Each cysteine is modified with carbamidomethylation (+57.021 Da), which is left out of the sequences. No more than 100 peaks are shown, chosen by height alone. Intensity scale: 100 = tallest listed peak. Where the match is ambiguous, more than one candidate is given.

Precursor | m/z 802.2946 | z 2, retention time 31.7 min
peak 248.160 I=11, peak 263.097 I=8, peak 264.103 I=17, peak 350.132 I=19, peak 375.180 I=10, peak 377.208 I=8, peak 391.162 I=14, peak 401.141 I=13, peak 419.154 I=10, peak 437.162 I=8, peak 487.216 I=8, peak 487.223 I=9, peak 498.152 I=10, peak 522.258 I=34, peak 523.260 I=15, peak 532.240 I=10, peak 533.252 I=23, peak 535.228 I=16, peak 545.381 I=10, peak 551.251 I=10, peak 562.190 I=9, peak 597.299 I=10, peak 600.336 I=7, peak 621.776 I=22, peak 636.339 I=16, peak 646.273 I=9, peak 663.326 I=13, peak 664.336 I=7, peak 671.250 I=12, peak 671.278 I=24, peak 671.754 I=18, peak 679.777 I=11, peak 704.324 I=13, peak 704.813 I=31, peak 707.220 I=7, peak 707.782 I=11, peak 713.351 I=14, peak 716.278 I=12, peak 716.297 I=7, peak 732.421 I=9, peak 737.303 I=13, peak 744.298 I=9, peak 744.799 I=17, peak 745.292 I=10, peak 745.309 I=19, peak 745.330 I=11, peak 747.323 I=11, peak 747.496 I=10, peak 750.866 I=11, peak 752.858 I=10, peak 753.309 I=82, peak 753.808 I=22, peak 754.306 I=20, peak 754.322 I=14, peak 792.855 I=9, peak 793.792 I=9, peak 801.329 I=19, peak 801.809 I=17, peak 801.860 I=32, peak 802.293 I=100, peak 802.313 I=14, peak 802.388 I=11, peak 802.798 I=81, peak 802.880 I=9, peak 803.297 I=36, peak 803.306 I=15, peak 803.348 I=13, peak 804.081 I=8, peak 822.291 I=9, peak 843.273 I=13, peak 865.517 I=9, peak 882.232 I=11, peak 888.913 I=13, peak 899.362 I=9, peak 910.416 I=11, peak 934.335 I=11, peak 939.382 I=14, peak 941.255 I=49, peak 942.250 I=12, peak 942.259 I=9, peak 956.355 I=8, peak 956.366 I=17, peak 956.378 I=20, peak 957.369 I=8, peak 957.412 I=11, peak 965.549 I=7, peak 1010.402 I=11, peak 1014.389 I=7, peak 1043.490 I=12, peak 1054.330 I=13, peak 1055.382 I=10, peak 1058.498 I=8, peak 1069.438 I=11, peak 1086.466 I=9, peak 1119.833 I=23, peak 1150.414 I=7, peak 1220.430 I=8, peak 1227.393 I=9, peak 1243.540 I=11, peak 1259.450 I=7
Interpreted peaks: y2 (248.16) | b3 (350.13) | y3 (377.21) | b4-H2O (419.15) | b4 (437.16) | b5-H2O (532.24) | y9-H3PO4++ (535.23) | b6 (663.33) | y11++ (671.25) | y11++ iso1 (671.75) | y12-H3PO4++ (679.78) | parent-H3PO4++ (753.31) | parent-H3PO4++ iso1 (753.81) | parent-H3PO4++ iso2 (754.31) | parent-NH3++ (793.79) | parent++ (802.29) | parent++ iso1 (802.80) | parent++ iso2 (803.30) | parent++ iso2 (803.31) | y7-H3PO4 (843.27) | b8-H3PO4 (899.36) | y7 (941.26) | y7 iso1 (942.26) | y8-H3PO4 (956.37) | y8-H3PO4 iso1 (957.37) | b9-H3PO4 (1014.39) | y8 (1054.33) | y9-H3PO4 (1069.44) | y9-NH3 (1150.41) | b10 (1227.39)
Top candidate: FDSSLLS[Phospho]S[Phospho]DDETK, almost certain
Calculated mass: 1602.5739 Da | Precursor mass error: +0.4 ppm | Share of listed intensity explained: 42% | Backbone bonds with an ion: 7 of 12 | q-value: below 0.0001 | Protein match: DNA excision repair protein ERCC-5 (ERCC5, P28715) | Location: 556-568

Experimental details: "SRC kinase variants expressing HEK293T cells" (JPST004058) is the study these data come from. organism=Homo sapiens. The sample: strain: HEK293T; material: cell lysate; extract: TiO2 phosphopeptide enrichment; genotype: GFP only (control). Cleavage enzyme: trypsin.